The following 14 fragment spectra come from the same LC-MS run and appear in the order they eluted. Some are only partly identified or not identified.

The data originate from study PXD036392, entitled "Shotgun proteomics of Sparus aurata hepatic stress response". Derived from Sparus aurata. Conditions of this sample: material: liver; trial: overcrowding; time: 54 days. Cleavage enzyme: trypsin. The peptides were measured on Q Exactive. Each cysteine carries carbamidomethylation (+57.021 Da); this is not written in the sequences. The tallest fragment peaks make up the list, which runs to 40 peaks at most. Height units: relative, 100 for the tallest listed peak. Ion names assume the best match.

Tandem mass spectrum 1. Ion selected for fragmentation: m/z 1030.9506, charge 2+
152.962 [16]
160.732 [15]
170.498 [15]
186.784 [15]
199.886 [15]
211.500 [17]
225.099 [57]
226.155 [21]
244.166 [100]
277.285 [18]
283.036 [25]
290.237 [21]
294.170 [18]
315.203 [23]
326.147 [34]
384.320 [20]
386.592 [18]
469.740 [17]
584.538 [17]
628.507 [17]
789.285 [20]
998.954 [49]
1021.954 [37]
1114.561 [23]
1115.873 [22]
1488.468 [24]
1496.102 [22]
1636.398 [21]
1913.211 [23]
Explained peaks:
y2 244.166
b2 225.099
prec-64^2 998.954
prec-18^2 1021.954
b3 326.147
y3 315.203
y11 1114.561
y2-18 226.155
b8 789.285
ID: SHTGGSM[+15.9949]DGTANSNVDQAAPK
Est. probability: 0.90
Other candidates: nothing close
PTMs: oxidation on M7
Mass error: +0.1 ppm
Protein: N-myc downstream regulated 1a (NDRG1, A0A671Y858)
Location: 391-411

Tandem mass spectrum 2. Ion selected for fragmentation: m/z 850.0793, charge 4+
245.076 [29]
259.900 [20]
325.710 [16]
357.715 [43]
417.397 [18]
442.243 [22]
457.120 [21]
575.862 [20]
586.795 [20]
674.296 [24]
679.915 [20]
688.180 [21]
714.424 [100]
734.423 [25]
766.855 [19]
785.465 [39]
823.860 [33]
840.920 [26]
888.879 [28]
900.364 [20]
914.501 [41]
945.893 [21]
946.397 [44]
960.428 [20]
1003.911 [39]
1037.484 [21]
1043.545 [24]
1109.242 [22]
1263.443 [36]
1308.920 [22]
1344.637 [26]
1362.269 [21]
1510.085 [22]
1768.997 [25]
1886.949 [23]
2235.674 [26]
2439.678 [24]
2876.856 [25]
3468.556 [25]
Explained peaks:
y7 714.424
y17^2+i 946.397
y7^2 357.715
y9 914.501
y8 785.465
b11 1263.443
y15^2 823.860
b6 674.296
y10 1043.545
y17^2 945.893
y11^2 586.795
ID: AKEESEEDDDDEDDEDDDEEEEAPATAAKR
Est. probability: 0.90
Other candidates: nothing close
PTMs: none
Mass error: +0.0 ppm
Protein: Nucleolin (ncl, A0A671Z3U5)
Location: 218-247

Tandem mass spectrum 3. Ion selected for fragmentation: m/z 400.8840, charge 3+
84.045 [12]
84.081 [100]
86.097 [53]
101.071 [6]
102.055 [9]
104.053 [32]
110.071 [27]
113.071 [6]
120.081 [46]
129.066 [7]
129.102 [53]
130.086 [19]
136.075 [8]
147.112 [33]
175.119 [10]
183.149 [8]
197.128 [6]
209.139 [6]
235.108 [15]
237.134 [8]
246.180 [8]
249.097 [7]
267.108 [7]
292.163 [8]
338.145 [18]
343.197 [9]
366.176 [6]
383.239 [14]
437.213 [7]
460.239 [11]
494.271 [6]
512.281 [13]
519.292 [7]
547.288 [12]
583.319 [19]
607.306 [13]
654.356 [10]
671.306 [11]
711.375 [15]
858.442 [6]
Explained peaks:
imm. K-17 84.081
y1-18 129.102
imm. F 120.081
y1 147.112
imm. H 110.071
y1-17 130.086
y5 583.319
internal AEH 338.145
y7 711.375
y3 383.239
y4 512.281
b5 547.288
imm. E-18 84.045
y6 654.356
imm. E 102.055
b3 343.197
y5^2 292.163
y2 246.180
internal AEHV 437.213
a5 519.292
internal EHV 366.176
y4-18 494.271
y8 858.442
ID: KVDFGAAEHVK
Est. probability: 0.99
Other candidates: nothing close
PTMs: none
Mass error: +0.2 ppm
Protein: Ubiquinol-cytochrome c reductase core protein 2b (UQCRC2, A0A671TUA6)
Location: 22-32

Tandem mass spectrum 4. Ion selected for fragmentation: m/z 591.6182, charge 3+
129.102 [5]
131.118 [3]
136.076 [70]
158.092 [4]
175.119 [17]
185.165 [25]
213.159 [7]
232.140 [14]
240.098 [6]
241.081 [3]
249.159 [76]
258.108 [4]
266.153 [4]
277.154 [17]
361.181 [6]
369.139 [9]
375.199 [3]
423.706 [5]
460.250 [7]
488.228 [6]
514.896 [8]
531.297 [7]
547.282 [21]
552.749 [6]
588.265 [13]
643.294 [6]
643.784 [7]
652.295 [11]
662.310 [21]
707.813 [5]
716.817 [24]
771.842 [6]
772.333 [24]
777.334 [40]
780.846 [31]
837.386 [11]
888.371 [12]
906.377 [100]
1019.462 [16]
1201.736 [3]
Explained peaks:
y13^2 780.846
a2 185.165
y12^2 716.817
y13-17^2 772.333
y1 175.119
y10^2 588.265
y14^2 837.386
y11^2 652.295
y11-17^2 643.784
y4 531.297
b2 213.159
y8^2 488.228
y9^2 552.749
y13-18^2 771.842
y11-18^2 643.294
y7^2 423.706
y12-18^2 707.813
y4^2 266.153
y1-17 158.092
y3 375.199
ID: VLQEQAEEAEDRAER
Est. probability: 0.99
Other candidates: nothing close
PTMs: none
Mass error: -0.5 ppm
Protein: Tropomyosin alpha-3 chain-like (LOC115581997, A0A671UX99)
Location: 17-31
Probably co-isolated: YLEDDSVEGR/2 at m/z 591.77, with y2 232.140, b2 277.154, y3 361.181, y4 460.250, y5 547.282, y6 662.310, y7 777.334, y8 906.377, y9 1019.462

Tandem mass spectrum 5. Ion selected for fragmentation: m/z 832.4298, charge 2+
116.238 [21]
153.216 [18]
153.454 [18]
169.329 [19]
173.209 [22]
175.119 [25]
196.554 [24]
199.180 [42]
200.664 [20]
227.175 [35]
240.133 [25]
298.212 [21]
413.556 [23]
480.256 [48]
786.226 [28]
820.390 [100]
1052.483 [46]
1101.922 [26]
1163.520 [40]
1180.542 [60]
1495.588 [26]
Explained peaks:
y7 820.390
y10 1180.542
y4 480.256
y9 1052.483
a2 199.180
y10-17 1163.520
b2 227.175
y1 175.119
b3 298.212
ID: ILASVQTMPQDAAYR
Est. probability: 0.99
Other candidates: nothing close
PTMs: none
Mass error: +3.1 ppm
Protein: NADH dehydrogenase [ubiquinone] 1 alpha subcomplex subunit 5 (NDUFA5, A0A0F6MX66)
Location: 31-45

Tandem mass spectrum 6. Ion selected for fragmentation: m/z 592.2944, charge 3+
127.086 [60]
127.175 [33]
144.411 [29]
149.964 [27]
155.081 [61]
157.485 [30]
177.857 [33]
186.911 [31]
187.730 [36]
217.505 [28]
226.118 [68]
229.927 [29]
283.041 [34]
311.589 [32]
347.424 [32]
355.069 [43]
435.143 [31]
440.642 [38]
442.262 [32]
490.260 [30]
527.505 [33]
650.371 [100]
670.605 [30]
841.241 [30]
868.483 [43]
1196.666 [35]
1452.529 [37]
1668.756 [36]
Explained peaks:
y6 650.371
b3 226.118
b2 155.081
a2 127.086
y8 868.483
y9-17^2 490.260
ID: GPAYMTTGQFAPHALGR
Est. probability: 0.90
Other candidates: nothing close
PTMs: none
Mass error: -0.4 ppm
Protein: 5'-3' exoribonuclease (XRN2, A0A671WZZ8)
Location: 432-448

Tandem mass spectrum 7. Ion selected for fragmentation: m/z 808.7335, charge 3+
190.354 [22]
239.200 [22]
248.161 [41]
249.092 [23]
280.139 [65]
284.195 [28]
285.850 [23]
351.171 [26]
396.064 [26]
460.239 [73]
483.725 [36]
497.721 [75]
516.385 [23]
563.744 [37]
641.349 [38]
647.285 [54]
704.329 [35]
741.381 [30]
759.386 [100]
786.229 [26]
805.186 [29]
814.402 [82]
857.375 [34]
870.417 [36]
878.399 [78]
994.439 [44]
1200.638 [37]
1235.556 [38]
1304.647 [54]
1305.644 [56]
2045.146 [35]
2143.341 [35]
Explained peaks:
y7 759.386
b9^2 497.721
y4 460.239
b3 280.139
b12-18^2 647.285
b9 994.439
y2 248.161
y12-18^2 641.349
y11 1200.638
y8-17 870.417
b8 857.375
y7-18 741.381
ID: AAHYEIGDHMVSLIQPTTPDTK
Est. probability: 0.90
Other candidates: nothing close
PTMs: none
Mass error: -0.2 ppm
Protein: Alpha-2-macroglobulin bait region domain-containing protein (LOC115568978, A0A671UBV1)
Location: 436-457

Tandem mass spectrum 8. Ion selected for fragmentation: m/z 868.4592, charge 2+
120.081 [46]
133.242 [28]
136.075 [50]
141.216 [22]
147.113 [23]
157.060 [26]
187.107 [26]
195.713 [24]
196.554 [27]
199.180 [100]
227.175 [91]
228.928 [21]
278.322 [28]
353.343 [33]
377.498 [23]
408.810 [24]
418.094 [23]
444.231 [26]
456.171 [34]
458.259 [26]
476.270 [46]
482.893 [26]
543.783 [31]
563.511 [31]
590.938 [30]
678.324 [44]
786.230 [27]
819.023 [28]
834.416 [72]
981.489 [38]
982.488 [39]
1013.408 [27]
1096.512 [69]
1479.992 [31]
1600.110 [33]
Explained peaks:
a2 199.180
b2 227.175
y8 834.416
y10 1096.512
y4 476.270
imm. F 120.081
y6 678.324
y9+i 982.488
y9 981.489
y4-18 458.259
internal VS 187.107
y1 147.113
ID: LLVSNLDFGVSDTDIK
Est. probability: 0.90
Other candidates: nothing close
PTMs: none
Mass error: -0.1 ppm
Protein: RRM domain-containing protein (LOC115591047, A0A671TNQ9)
Location: 103-118

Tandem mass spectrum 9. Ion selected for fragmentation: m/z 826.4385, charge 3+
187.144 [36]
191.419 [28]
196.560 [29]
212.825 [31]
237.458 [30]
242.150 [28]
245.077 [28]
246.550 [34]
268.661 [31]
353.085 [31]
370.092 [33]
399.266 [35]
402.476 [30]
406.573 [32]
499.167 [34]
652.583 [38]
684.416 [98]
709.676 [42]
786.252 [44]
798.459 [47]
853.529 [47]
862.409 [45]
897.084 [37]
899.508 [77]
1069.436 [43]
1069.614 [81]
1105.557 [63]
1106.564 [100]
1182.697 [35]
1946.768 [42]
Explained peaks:
y6 684.416
y10 1069.614
y8 899.508
y7 798.459
b9 1069.436
y11 1182.697
b2 245.077
ID: DEGWLAEHMLILGITNPQGVKR
Est. probability: 0.90
Other candidates: nothing close
PTMs: none
Mass error: +1.6 ppm
Protein: phosphoenolpyruvate carboxykinase (GTP) (LOC115570473, A0A671VLK4)
Location: 270-291

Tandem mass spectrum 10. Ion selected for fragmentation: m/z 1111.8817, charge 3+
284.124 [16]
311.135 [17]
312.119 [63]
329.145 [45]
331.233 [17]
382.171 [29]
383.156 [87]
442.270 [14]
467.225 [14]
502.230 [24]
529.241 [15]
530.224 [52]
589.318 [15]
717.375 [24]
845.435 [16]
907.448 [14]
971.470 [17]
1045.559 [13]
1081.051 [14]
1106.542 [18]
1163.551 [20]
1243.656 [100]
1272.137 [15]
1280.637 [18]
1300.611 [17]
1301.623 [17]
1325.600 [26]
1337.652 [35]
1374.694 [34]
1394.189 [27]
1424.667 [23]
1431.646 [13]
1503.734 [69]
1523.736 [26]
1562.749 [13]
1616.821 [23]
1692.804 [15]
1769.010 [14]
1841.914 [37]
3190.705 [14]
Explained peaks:
y12 1243.656
b4-17 383.156
y14 1503.734
b3-17 312.119
b5-17 530.224
b3 329.145
b24^2 1337.652
y13 1374.694
b4-18 382.171
y25^2 1394.189
y7 717.375
y15 1616.821
y23^2 1280.637
b23-17^2 1300.611
b3-18 311.135
y3 331.233
y8 845.435
b5-18 529.241
y5 589.318
internal SHIE 467.225
y4-18 442.270
b16-17^2 907.448
y10 1045.559
b14-18 1562.749
ID: QAEAFLNSQEYVLSHIEMPTSLQGAEEAIK
Est. probability: 0.90
Other candidates: nothing close
PTMs: none
Mass error: -0.1 ppm
Protein: Spectrin beta chain (SPTBN2, A0A671YL46)
Location: 1183-1212

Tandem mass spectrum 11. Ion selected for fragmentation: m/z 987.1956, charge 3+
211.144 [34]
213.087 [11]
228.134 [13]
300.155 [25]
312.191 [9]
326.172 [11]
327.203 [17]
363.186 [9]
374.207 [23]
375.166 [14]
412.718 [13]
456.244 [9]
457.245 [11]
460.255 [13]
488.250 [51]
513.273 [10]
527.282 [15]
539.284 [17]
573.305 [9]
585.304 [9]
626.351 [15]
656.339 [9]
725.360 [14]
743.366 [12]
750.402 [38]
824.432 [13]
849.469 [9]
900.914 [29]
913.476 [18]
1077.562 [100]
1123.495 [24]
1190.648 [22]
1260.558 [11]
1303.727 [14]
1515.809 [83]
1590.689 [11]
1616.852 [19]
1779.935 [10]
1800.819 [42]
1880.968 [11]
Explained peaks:
y10 1077.562
y14 1515.809
y7 750.402
internal PI 211.144
b3 300.155
y11 1190.648
y15 1616.852
internal INV 327.203
y10^2 539.284
b6 626.351
b5 527.282
y12 1303.727
internal IN 228.134
internal PDL 326.172
y17 1880.968
internal PD 213.087
y16 1779.935
internal PIT 312.191
internal DIIN 456.244
y8 849.469
ID: ADIINVVSGPITYTPDLLPMVGPHQGVR
Est. probability: 0.90
Other candidates: nothing close
PTMs: none
Mass error: +0.4 ppm
Protein: Dimethylglycine dehydrogenase, mitochondrial (DMGDH, A0A671VKX2)
Location: 367-394

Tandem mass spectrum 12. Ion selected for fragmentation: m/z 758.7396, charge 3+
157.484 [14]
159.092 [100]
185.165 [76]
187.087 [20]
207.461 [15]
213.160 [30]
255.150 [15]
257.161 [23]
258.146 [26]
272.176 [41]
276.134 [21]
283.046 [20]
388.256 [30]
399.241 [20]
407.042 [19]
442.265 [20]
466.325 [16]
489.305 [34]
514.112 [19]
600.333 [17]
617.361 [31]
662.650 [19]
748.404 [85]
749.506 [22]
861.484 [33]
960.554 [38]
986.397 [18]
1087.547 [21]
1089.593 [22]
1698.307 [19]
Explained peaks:
imm. W 159.092
y6 748.404
a2 185.165
y8 960.554
y4 489.305
y7 861.484
y5 617.361
y3 388.256
b2 213.160
y2-17 258.146
y2-18 257.161
y9 1089.593
b3 399.241
y5-17 600.333
ID: LVWIESDKDVEVLMQTLQK
Est. probability: 0.99
Other candidates: nothing close
PTMs: none
Mass error: -0.3 ppm
Protein: Copper transport protein ATOX1 (atox1, Q53HX5)
Location: 39-57

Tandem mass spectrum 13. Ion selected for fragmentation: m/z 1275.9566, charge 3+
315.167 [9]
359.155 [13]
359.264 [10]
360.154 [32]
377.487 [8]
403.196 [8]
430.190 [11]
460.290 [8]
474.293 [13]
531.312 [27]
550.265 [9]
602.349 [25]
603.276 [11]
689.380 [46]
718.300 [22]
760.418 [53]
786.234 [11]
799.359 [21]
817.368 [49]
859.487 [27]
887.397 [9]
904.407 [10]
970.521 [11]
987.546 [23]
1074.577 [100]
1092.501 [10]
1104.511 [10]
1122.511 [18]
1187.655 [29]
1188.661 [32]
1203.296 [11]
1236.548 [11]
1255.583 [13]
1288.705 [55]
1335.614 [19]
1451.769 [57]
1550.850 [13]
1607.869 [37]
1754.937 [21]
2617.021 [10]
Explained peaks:
y11 1074.577
y14 1451.769
y13 1288.705
y8 760.418
b8 817.368
y7 689.380
y16 1607.869
internal DPF 360.154
y12+i 1188.661
y12 1187.655
y9 859.487
y5 531.312
y6 602.349
y10 987.546
b7 718.300
y17 1754.937
b8-18 799.359
b13 1335.614
b11 1122.511
b4 359.155
y15 1550.850
y4 474.293
b6 603.276
b12 1236.548
y10-17 970.521
b9 904.407
y3 359.264
internal SQV 315.167
ID: ATADPFDVSAFNVNYSDSGLFGVYTISQVASAGDVIK
Est. probability: 0.99
Other candidates: nothing close
PTMs: none
Mass error: +1.5 ppm
Protein: Ubiquinol-cytochrome c reductase core protein 2b (UQCRC2, A0A671TVW8)
Location: 322-358

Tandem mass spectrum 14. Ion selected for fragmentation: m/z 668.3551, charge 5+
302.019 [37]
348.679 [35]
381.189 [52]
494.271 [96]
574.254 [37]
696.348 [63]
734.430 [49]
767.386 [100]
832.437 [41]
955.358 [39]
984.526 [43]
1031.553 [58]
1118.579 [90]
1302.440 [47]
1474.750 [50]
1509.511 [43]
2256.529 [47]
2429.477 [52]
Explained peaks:
b8 767.386
b5 494.271
y10 1118.579
b7 696.348
y9 1031.553
b4 381.189
b7^2 348.679
ID: HGSVIMAAVGEAIGKIDDLTGALSSLSELHAFK
Est. probability: 0.60
Other candidates: something unlisted - 0.40